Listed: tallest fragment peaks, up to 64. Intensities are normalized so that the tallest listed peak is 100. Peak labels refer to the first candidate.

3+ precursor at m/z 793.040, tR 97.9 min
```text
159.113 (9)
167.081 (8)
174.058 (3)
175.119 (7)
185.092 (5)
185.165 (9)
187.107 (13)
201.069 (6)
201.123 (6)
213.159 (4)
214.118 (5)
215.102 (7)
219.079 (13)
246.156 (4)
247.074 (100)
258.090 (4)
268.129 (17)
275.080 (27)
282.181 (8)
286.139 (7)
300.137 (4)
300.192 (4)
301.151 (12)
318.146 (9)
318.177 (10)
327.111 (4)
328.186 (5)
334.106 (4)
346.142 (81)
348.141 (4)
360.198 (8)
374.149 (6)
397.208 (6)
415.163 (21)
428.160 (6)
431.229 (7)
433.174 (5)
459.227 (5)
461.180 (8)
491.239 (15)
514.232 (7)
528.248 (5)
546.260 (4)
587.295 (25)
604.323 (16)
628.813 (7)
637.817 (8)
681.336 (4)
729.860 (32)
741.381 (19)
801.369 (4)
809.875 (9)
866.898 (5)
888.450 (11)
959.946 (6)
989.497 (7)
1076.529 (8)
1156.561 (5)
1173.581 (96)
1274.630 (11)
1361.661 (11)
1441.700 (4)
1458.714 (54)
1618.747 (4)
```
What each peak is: 159.113 -> internal-SV-CO | 167.081 -> internal-PS-H2O | 175.119 -> y1+ | 185.092 -> internal-PS | 185.165 -> internal-VI-CO | 187.107 -> internal-SV | 201.123 -> internal-IS | 213.159 -> internal-VI | 214.118 -> internal-VN | 215.102 -> internal-DV | 219.079 -> a2+ | 246.156 -> y2+ | 247.074 -> b2+ | 258.090 -> internal-C(cam)P | 268.129 -> internal-PST-H2O | 275.080 -> internal-NC(cam) | 282.181 -> internal-VIS-H2O | 286.139 -> internal-PST | 300.192 -> internal-VIS | 301.151 -> internal-SVN | 318.146 -> a3+ | 328.186 -> internal-DVI | 346.142 -> b3+ | 360.198 -> y3+ | 374.149 -> internal-VNC(cam) | 431.229 -> a4+ | 459.227 -> b4+ | 461.180 -> internal-SVNC(cam) | 491.239 -> y4+ | 528.248 -> b5-H2O+ | 546.260 -> b5+ | 587.295 -> y10++ | 604.323 -> y5+ | 628.813 -> y11-H2O++ | 637.817 -> y11++ | 681.336 -> y12++ | 729.860 -> y13++ | 741.381 -> y6+ | 801.369 -> y14-NH3++ | 809.875 -> y14++ | 866.898 -> y15++ | 888.450 -> y7+ | 959.946 -> y17++ | 989.497 -> y8+ | 1076.529 -> y9+ | 1156.561 -> y10-NH3+ | 1173.581 -> y10+ | 1274.630 -> y11+ | 1361.661 -> y12+ | 1441.700 -> y13-NH3+ | 1458.714 -> y13+ | 1618.747 -> y14+
Proposed sequence: MDVISVNC(cam)PSTPSTFHLMNAR - 99%
Bond coverage: 19 of 20 | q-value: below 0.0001 | Neutral mass: 2376.098 Da

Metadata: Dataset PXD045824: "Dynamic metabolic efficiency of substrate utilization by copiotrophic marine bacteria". Organisms in this study: Alteromonas macleodii and Ruegeria pomeroyi DSS-3. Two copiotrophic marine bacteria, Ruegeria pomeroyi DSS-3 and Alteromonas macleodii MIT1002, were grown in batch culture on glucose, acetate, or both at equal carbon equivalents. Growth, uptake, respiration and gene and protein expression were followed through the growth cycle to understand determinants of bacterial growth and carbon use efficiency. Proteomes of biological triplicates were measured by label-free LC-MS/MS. Sample conditions: strain: DSS-3; material: cells; medium: acetate. Digestion protease: trypsin. MS/MS acquired on Orbitrap Fusion.